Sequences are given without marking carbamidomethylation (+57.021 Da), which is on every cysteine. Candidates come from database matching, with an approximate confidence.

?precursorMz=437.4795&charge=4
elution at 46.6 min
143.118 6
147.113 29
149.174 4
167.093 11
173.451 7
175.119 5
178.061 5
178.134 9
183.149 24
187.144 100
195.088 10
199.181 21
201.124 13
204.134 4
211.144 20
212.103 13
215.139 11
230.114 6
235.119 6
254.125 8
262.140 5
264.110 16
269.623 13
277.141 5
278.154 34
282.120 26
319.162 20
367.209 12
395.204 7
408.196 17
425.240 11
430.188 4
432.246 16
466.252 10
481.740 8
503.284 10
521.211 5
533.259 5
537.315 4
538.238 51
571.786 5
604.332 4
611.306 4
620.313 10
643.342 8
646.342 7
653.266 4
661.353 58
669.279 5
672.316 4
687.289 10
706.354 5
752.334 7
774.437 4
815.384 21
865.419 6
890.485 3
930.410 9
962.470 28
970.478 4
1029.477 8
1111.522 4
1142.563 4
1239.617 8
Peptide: ILSGHPLVDHREDMK
Match confidence: 99%
Modified residues: none | Formula: C75H123N23O23S | Calculated monoisotopic mass: 1745.8883 Da | Error: +0.3 ppm | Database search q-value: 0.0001 | Protein match: UDP-3-O-acylglucosamine N-acyltransferase (lpxD, Q8R6D9) | Location: 296-310 | Organism: Fusobacterium nucleatum | Order not shown by the fragments: I1-H5, H10-D13
Assigned peaks:
  147.113 y1
  199.181 a2
  264.110 int. SGH-H2O
  278.154 y2
  282.120 int. SGH
  395.204 int. LSGH
  408.196 y6^2
  425.240 int. PLVD
  538.238 int. DHRE
  571.786 y9^2
  611.306 y10-H2O^2
  620.313 y10^2
  815.384 y6
  930.410 y7
  1029.477 y8
  1142.563 y9
  1239.617 y10
Probably co-isolated: TLGTALGDK, charge 2, m/z 438.25; its peaks: b2 215.139, y2 262.140, y3 319.162, y4 432.246, y5 503.284, y6 604.332, y7 661.353, y8 774.437

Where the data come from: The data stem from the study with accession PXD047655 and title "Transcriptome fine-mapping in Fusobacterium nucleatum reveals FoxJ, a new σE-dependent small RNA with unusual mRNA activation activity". The sample comes from Fusobacterium nucleatum subsp. nucleatum ATCC 23726. Conditions of this sample: strain: ATCC 23726; material: cells; genome: NZ_CP028109.1. Peptides were produced with trypsin as the protease. The measurements used Orbitrap Fusion as the mass spectrometer and HCD for fragmentation.